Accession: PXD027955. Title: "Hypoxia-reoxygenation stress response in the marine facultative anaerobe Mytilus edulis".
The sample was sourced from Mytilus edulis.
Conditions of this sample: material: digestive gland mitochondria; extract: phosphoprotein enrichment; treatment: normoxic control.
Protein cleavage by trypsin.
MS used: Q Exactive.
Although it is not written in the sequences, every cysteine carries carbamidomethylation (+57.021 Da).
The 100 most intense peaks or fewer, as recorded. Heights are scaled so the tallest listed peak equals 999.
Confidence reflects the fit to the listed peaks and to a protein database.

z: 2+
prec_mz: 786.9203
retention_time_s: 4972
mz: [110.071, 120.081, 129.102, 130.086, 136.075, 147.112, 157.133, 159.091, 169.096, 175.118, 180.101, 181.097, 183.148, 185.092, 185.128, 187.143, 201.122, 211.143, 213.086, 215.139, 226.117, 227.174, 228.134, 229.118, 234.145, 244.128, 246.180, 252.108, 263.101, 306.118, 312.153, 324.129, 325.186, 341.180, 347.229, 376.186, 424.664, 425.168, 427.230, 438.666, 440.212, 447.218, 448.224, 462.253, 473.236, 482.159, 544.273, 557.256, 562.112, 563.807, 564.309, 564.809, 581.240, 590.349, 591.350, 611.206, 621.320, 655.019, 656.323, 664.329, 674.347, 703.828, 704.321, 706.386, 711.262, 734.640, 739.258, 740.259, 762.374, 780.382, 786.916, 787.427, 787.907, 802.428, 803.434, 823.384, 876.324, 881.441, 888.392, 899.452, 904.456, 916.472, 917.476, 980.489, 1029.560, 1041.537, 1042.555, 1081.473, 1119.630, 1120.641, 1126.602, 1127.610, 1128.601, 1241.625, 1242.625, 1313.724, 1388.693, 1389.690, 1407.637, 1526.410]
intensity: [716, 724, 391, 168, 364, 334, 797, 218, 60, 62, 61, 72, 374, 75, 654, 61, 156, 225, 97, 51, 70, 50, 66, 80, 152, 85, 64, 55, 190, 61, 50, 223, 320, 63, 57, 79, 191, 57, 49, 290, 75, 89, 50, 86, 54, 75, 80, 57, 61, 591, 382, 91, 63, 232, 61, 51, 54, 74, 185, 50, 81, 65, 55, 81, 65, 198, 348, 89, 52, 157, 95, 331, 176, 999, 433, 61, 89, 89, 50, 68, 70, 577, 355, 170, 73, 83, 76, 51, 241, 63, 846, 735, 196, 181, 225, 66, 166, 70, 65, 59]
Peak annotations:
- y1 +K, 147.112
- y2 +V, 246.180
- y3 +T, 347.229
- y4 +D, 462.253
- y5 +K, 590.349
- y7 +PD, 802.428
- y8 +N, 916.472
- y9 +I, 1029.560
- y10 +P, 1126.602
- y10++, 563.807
- y11 +D, 1241.625
- y11++, 621.320
- y12 +F, 1388.693
- b2 +AL, 185.128
- b4 +FD, 447.218
- b5 +P, 544.273
- b12++, 664.329
- y1-H2O, 129.102
- y1-NH3, 130.086
- y8-NH3, 899.452
- a2, 157.133
- p++, 786.916
- int PI-CO, 183.148
- int DP-CO, 185.092
- int TV, 201.122
- int PI, 211.143
- int DP, 213.086
- int IN, 228.134
- int DK, 244.128
- int FD, 263.101
- int PIN, 325.186
- int PDK, 341.180
- int LFD, 376.186
- int DPIN, 440.212
- int LFDP, 473.236
- int PDKDT, 557.256
- int PDKDTV, 656.323
- imm(F), 120.081
- b4 M+1, 448.224
- y10++ M+1, 564.309
- y10++ M+2, 564.809
- y5 M+1, 591.350
- y7 M+1, 803.434
- y8 M+1, 917.476
- y10 M+1, 1127.610
- y11 M+1, 1242.625
- y12 M+1, 1389.690
Peptide call: ALFDPINPDKDTVK
Probability: 99%
Other contenders: none found
Modifications: none | Intensity explained: 65% | Bonds covered: 11 of 13 | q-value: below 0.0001 | From protein: Transmembrane protein 143 (MEDL_32206, A0A8S3SL11) | Location: 129-142